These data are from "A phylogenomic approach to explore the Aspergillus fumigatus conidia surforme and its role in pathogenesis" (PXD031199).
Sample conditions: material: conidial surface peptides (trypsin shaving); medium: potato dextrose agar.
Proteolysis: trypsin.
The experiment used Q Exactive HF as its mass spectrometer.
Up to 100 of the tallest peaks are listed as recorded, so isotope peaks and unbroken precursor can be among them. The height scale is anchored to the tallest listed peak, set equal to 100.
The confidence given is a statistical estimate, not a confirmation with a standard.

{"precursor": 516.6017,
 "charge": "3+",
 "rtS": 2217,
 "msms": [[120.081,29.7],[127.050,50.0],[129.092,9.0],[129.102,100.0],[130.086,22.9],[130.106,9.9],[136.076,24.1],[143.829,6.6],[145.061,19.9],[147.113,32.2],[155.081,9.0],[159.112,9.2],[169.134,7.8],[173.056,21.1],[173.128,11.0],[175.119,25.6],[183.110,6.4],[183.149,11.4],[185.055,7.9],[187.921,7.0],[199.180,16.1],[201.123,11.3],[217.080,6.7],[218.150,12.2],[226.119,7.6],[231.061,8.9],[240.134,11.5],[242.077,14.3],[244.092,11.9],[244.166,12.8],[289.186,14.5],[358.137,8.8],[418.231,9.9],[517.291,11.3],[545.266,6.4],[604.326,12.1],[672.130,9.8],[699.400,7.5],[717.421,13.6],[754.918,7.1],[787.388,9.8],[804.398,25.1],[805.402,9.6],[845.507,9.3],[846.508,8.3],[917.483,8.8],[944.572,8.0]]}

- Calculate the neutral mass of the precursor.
  It is 1546.783 Da, since (m/z − 1.00728) × 3 gives that value.

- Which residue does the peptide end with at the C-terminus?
  Lysine, i.e. K.

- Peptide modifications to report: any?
  None.

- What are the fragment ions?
  147.113 y(1) +K, 218.150 y(2) +A, 289.186 y(3) +A, 418.231 y(4) +E, 604.326 y(6) +SV, 717.421 y(7) +L, 845.507 y(8) +K, 944.572 y(9) +V, 173.056 b(2) +GD, 129.102 y(1)-H2O, 130.086 y(1)-NH3, 201.123 y(2)-NH3, 699.400 y(7)-H2O, 145.061 a(2), 130.106 y(1)-H2O M+1, 846.508 y(8) M+1

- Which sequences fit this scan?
  GDDSGATVKLSVEAAK
Conf.: very high, 99%

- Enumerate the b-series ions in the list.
  b2.

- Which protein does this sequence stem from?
  Dihydrolipoyl dehydrogenase (NFIA_034470, A1CYQ9, Neosartorya fischeri), residues 287 to 302.

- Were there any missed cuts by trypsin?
  The peptide has 1, after K9.

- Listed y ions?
  y1, y2, y3, y4, y6, y7, y8 and y9.